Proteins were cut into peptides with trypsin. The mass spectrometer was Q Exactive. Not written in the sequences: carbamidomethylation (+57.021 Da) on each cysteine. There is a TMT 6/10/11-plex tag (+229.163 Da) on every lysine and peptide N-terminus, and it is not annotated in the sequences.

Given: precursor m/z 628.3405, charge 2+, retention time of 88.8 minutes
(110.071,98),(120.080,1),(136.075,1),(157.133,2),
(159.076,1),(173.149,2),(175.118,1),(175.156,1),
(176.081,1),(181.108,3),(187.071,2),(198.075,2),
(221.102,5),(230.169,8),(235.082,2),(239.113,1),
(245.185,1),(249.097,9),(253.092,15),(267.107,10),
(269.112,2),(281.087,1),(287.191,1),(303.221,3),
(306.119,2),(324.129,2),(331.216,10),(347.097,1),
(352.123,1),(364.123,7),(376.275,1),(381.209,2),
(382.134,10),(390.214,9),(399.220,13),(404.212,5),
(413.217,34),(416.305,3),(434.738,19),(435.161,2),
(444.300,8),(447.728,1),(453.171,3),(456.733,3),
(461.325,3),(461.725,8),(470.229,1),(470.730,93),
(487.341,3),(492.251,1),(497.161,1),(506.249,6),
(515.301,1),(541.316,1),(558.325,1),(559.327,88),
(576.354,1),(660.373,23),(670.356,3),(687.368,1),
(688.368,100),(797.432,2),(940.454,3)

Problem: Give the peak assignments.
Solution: 245.185 is y2 +II, 331.216 is b1 +T, 444.300 is b2 +I, 559.327 is b3 +D, 688.368 is b4 +E, 413.217 is b5²⁺ +H, 940.454 is b6 +D, 470.730 is b6²⁺, 506.249 is b7²⁺ +A, 541.316 is b3-H2O, 670.356 is b4-H2O, 404.212 is b5-H2O²⁺, 461.725 is b6-H2O²⁺, 303.221 is a1, 416.305 is a2, 660.373 is a4, 159.076 is int. DA-CO, 187.071 is int. DA, 239.113 is int. EH-CO, 249.097 is int. EH-H2O, 253.092 is int. HD, 267.107 is int. EH, 324.129 is int. HDA, 364.123 is int. DEH-H2O, 382.134 is int. DEH, 453.171 is int. EHDA, 497.161 is int. DEHD, 110.071 is immonium H, 230.169 is cleaved tag

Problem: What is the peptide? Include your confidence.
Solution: TIDEHDAII
Probability correct: 99%
Other contenders: none

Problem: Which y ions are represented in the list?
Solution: y2.

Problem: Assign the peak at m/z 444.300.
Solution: Ion: b2. m/z: 444.300. Corresponds to the first 2 residues (TI), charge 1+.